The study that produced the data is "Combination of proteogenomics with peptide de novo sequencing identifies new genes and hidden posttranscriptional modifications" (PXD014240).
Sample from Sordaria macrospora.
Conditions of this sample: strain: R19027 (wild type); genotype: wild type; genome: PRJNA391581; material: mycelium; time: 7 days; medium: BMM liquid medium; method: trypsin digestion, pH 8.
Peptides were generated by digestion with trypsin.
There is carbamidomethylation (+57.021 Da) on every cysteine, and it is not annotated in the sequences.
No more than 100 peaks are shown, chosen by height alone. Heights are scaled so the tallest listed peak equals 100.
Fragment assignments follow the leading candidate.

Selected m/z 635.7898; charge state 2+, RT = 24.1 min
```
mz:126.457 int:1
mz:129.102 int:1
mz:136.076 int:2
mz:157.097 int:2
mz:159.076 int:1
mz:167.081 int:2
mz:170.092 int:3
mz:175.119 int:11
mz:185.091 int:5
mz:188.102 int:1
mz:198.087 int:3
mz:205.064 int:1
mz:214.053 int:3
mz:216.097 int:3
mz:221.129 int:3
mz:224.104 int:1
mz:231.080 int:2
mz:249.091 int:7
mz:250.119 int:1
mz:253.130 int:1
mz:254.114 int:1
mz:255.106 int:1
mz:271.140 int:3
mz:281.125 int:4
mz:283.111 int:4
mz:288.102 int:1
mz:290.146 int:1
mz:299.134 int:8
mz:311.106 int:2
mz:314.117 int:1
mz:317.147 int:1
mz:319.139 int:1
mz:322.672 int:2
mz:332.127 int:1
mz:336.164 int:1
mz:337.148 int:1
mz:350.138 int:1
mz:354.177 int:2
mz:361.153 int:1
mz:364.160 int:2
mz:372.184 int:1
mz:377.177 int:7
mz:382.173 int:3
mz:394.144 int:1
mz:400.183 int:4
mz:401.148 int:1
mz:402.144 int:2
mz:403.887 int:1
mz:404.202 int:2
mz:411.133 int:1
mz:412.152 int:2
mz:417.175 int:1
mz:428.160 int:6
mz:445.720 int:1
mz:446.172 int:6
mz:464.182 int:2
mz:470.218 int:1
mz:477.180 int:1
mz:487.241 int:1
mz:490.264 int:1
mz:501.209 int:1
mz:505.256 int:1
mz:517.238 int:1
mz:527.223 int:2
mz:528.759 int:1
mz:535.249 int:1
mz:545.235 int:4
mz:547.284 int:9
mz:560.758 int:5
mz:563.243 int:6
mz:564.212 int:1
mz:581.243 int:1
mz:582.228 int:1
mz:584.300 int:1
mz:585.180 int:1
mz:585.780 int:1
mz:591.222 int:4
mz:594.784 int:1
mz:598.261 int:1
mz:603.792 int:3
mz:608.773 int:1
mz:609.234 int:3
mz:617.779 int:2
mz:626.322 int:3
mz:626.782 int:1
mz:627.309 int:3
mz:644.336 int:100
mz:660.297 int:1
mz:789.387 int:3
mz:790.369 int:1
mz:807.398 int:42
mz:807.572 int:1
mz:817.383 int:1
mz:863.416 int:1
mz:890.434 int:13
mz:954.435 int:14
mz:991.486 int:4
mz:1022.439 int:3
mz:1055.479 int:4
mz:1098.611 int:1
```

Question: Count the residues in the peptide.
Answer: The peptide is 12 residues long.

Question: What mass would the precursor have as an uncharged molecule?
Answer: Mass (neutral) 1269.565 Da, computed as (m/z − 1.00728) × 2.

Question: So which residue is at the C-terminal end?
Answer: Arginine [R].

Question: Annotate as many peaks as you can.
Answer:
  175.119 y(1)
  290.146 y(2)
  377.177 y(3)
  490.264 y(4)
  547.284 y(5)
  644.336 y(6)
  322.672 y(6)++
  807.398 y(7)
  404.202 y(7)++
  954.435 y(8)
  1055.479 y(9)
  216.097 b(3)
  317.147 b(4)
  464.182 b(5)
  626.322 y(6)-H2O
  627.309 y(6)-NH3
  789.387 y(7)-H2O
  790.369 y(7)-NH3
  890.434 y(8)-CH4SO
  991.486 y(9)-CH4SO
  198.087 b(3)-H2O
  299.134 b(4)-H2O
  400.183 b(5)-CH4SO
  446.172 b(5)-H2O
  563.243 b(6)-CH4SO
  609.234 b(6)-H2O
  660.297 b(7)-CH4SO
  188.102 a(3)
  603.792 parent-CH4SO++
  626.782 parent-H2O++
  159.076 GT internal
  231.080 TM(+15.99)-H2O internal
  249.091 TM(+15.99) internal
  283.111 M(+15.99)Y-CO internal
  311.106 M(+15.99)Y internal
  332.127 TTM(+15.99)-H2O internal
  350.138 TTM(+15.99) internal
  394.144 TM(+15.99)Y-H2O internal
  412.152 TM(+15.99)Y internal
  136.076 imm Y

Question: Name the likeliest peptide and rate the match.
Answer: GGTTM(+15.99)YPGLSDR (0.99)

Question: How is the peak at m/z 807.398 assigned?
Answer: mz=807.398; ion=y(7); description=the last 7 residues (YPGLSDR), charge 1+

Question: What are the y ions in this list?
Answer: y1, y2, y3, y4, y5, y6, y7, y8 and y9.

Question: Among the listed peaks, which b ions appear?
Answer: b3, b4 and b5.